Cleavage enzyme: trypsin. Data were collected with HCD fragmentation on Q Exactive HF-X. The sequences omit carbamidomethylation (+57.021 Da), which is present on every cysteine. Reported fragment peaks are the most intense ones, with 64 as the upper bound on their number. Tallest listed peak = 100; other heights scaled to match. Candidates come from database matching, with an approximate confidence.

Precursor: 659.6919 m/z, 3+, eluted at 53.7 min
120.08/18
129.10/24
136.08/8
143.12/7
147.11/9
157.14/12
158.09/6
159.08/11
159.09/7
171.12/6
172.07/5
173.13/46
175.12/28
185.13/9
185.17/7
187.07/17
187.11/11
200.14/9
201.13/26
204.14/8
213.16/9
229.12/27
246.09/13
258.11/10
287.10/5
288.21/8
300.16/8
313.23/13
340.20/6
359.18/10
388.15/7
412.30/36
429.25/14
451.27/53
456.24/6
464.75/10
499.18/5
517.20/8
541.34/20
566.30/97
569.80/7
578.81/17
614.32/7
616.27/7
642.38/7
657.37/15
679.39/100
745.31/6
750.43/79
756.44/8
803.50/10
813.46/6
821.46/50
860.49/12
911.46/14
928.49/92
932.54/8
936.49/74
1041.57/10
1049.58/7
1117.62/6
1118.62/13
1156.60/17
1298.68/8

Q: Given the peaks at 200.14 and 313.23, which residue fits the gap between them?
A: That is a gap of 113.09, so it matches leucine or isoleucine (L/I) (residue mass 113.08).

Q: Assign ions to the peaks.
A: 175.12 -> y1, 288.21 -> y2, 451.27 -> y3, 566.30 -> y4, 679.39 -> y5, 340.20 -> y5++, 750.43 -> y6, 821.46 -> y7, 936.49 -> y8, 1049.58 -> y9, 200.14 -> b2, 313.23 -> b3, 412.30 -> b4, 541.34 -> b5, 756.44 -> b7, 813.46 -> b8, 928.49 -> b9, 464.75 -> b9++, 1041.57 -> b10, 1156.60 -> b11, 578.81 -> b11++, 1298.68 -> b13, 158.09 -> y1-NH3, 911.46 -> b9-NH3, 456.24 -> b9-NH3++, 569.80 -> b11-H2O++, 157.14 -> internal AL-CO, 159.08 -> internal DA-CO, 172.07 -> internal NG, 185.13 -> internal AL, 185.17 -> internal LV-CO, 187.07 -> internal DA, 201.13 -> internal VE-CO, 213.16 -> internal LV, 229.12 -> internal VE, 258.11 -> internal DAA, 287.10 -> internal NGD, 300.16 -> internal IDA, 388.15 -> internal TNGD, 136.08 -> imm Y

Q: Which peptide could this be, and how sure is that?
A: KALVETNGDIDAAIDYLR, 0.99